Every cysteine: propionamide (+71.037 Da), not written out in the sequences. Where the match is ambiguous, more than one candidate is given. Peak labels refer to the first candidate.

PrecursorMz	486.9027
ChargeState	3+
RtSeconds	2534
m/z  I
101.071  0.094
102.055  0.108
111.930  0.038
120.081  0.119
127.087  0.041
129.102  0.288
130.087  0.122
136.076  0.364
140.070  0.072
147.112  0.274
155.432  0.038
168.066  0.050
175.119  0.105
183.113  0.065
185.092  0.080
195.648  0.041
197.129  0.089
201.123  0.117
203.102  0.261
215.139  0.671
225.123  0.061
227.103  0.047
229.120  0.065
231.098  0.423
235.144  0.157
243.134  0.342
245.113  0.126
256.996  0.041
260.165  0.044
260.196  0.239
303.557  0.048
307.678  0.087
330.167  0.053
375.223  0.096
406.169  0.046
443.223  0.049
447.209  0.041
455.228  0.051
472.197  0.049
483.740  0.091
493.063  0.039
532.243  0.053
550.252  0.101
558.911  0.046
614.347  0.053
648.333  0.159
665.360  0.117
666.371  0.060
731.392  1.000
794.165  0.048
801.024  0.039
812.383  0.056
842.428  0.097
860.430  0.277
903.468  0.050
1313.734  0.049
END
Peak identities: 147.112 (y1) | 260.196 (y2) | 665.360 (y5) | 455.228 (y7^2) | 483.740 (y8^2) | 231.098 (b2) | 330.167 (b3) | 550.252 (b5) | 129.102 (y1-H2O) | 130.087 (y1-NH3) | 648.333 (y5-NH3) | 532.243 (b5-H2O) | 203.102 (a2) | 406.169 (int QNY) | 101.071 (imm. Q) | 102.055 (imm. E) | 136.076 (imm. Y)
Candidate: TEVYGPM[Oxidation]QNYLK (very strong)
Modified residues: oxidation on M7; Elemental formula: C65H99N15O21S; Monoisotopic mass: 1457.6861 Da; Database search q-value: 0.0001; From protein: Aminopeptidase N (ANPEP, P79098); Taxon: Bos taurus

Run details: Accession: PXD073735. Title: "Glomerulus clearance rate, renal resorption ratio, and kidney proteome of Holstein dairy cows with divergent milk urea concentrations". The sample is from Bos taurus. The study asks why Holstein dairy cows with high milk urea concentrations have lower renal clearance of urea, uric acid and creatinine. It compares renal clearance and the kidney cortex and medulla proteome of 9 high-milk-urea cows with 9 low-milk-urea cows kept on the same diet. Recorded for this sample: strain: German Holstein; material: kidney cortex and medulla; medium: total mixed ration, 15% crude protein. The proteins underwent trypsin digestion. The spectra were recorded on Q Exactive HF.